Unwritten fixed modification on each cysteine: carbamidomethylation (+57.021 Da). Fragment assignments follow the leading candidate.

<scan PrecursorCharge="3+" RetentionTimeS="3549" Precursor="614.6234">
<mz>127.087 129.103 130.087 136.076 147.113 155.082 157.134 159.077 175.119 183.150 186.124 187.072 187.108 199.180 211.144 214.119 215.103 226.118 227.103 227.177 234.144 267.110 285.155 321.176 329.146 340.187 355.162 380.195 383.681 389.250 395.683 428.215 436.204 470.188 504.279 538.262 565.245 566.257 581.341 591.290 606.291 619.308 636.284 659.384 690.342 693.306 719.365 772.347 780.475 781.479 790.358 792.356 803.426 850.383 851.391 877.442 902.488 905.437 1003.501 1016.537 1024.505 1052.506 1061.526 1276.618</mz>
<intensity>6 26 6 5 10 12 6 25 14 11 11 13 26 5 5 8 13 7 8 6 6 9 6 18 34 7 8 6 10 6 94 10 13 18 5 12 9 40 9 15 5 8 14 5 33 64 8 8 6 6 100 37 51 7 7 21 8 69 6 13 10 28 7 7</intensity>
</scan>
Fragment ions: 147.113 -> y1; 234.144 -> y2; 321.176 -> y3; 436.204 -> y4; 565.245 -> y5; 636.284 -> y6; 693.306 -> y7; 790.358 -> y8; 395.683 -> y8^2; 1276.618 -> y12; 187.072 -> b2; 566.257 -> b5; 792.356 -> b7; 905.437 -> b8; 1052.506 -> b9; 129.103 -> y1-18; 130.087 -> y1-17; 772.347 -> y8-18; 159.077 -> a2; 538.262 -> a5; 877.442 -> a8; 1024.505 -> a9; 127.087 -> internal PG-28; 155.082 -> internal PG; 226.118 -> internal PGA; 227.103 -> internal PE; 267.110 -> internal EH; 340.187 -> internal PEL; 355.162 -> internal PGAE; 380.195 -> internal LEH; 470.188 -> internal PGAED
Putative peptide: DALEHPELFPGAEDSSK
Chance of being right: 0.99
Mods: none
Error: +0.2 ppm
Cleavages seen: 12 of 16
Protein: Substrate-binding region of ABC-type glycine betaine transport system (Pden_3856, A1B8S8)
Taxon: Paracoccus denitrificans
Residues whose order the peaks leave open: D1-A2, L3-H5, P6-E7
Likely co-fragmented peptide: RPLVDAKPIMQPFGDR [z=3] - 175.119 -> y1; 581.341 -> b5; 591.290 -> y5; 780.475 -> b7; 850.383 -> y7

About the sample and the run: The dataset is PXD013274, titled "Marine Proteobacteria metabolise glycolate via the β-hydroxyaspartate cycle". The sample analysed here came from Paracoccus denitrificans PD1222. The sample: strain: PD1222; material: cells; time: mid-exponential phase; extract: SDS lysate, tryptic peptides (SP3). Protease for the digest: trypsin. The data come from Q Exactive.